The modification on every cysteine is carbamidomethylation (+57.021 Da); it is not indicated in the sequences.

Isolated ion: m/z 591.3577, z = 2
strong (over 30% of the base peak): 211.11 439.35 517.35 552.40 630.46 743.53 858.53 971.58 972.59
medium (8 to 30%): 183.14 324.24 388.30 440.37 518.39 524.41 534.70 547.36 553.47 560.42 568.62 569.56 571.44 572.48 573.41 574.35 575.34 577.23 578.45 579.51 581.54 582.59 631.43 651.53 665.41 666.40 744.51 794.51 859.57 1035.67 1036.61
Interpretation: [Delta:H(2)C(2)]-LALDLLEQIK - probable
Modified residues: an acetaldehyde adduct on the N-terminus | Measured neutral mass: 1180.701 Da | Stretches of unproven order: L1-A2, Q8-I9
Fragment matches: 971.58 -> y8 | 858.53 -> y7 | 439.35 -> b4 | 630.46 -> y5 | 552.40 -> b5 | 517.35 -> y4 | 972.59 -> y8 M+1 | 743.53 -> y6 | 211.11 -> b2 | 665.41 -> b6 | 582.59 -> parent-18^2+ | 859.57 -> y7 M+1 | 1035.67 -> b9 | 553.47 -> b5 M+1 | 631.43 -> y5 M+1 | 518.39 -> y4 M+1 | 744.51 -> y6 M+1 | 794.51 -> b7 | 388.30 -> y3 | 324.24 -> b3 | 183.14 -> a2 | 440.37 -> b4 M+1 | 1036.61 -> b9 M+1 | 666.40 -> b6 M+1 | 524.41 -> a5

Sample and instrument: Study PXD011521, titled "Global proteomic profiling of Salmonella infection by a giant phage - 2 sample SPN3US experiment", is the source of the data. Digestion of the proteins employed trypsin. The mass spectrometer was LTQ Orbitrap Velos. Expect fragment mass errors of up to 0.5 m/z.